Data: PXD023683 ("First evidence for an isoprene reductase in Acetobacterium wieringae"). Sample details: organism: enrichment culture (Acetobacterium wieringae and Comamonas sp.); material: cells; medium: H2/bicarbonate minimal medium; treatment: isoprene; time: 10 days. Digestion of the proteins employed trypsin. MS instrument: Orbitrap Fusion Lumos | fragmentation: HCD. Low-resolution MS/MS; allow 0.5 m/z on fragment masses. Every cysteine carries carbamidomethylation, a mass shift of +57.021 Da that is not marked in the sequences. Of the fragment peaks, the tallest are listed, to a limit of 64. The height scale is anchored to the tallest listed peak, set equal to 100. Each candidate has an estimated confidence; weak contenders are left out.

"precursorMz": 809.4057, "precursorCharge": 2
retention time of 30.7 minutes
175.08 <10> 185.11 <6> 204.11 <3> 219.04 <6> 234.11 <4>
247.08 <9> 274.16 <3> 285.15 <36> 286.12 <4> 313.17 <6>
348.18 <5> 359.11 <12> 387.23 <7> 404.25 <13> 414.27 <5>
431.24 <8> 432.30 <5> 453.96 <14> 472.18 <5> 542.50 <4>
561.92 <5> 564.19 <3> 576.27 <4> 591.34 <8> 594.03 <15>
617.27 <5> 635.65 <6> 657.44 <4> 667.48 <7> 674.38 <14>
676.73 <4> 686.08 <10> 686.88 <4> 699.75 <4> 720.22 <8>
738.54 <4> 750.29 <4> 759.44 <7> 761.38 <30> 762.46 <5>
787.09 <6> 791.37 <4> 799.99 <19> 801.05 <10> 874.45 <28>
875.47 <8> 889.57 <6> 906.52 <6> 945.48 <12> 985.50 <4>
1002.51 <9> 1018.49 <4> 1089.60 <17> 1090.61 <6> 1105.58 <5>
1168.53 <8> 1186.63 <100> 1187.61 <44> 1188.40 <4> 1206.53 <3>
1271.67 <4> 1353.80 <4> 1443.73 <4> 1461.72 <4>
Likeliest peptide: LGNFPSQLSGGEQQR - 99%
Modified residues: none
Bond coverage: 10 of 14
Measured neutral mass: 1616.797 Da
Peak annotations:
ion	m/z
y1	175.08
y3	431.24
y5	617.27
y6	674.38
y7	761.38
y8	874.45
y9	1002.51
y10	1089.60
y11	1186.63
y11++	594.03
y12++	667.48
b3	285.15
b14	1443.73
y9-NH3	985.50
y11-H2O	1168.53
a4	404.25
y7 M+1	762.46
y8 M+1	875.47
y10 M+1	1090.61